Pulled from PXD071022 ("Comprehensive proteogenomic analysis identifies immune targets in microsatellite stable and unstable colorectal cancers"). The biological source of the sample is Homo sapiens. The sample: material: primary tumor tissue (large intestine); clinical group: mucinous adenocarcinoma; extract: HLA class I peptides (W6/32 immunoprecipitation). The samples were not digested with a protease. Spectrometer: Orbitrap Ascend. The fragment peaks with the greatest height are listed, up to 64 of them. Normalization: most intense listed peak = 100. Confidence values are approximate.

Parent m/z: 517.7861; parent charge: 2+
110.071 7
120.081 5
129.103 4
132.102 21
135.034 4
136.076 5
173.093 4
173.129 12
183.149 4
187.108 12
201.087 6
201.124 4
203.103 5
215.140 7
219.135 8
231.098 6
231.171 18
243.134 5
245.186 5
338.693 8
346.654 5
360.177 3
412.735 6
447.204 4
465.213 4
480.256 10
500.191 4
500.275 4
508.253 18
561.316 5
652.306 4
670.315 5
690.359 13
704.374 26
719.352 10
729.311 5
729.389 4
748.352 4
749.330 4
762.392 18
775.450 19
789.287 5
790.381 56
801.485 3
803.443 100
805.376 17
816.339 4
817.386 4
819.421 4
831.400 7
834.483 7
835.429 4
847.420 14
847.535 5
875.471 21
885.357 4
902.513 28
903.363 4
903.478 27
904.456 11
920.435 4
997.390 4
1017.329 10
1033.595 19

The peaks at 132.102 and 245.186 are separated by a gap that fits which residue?
gap=113.084; residue=leucine or isoleucine (L/I); residue mass=113.084

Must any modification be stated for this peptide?
No modifications to list.

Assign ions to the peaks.
120.081 (Imm-F), 132.102 (y1), 173.093 (a2), 201.087 (b2), 245.186 (y2), 360.177 (b6++), 719.352 (b6), 762.392 (a7), 790.381 (b7), 834.483 (y7)

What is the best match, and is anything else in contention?
AEFRSQALI [95%]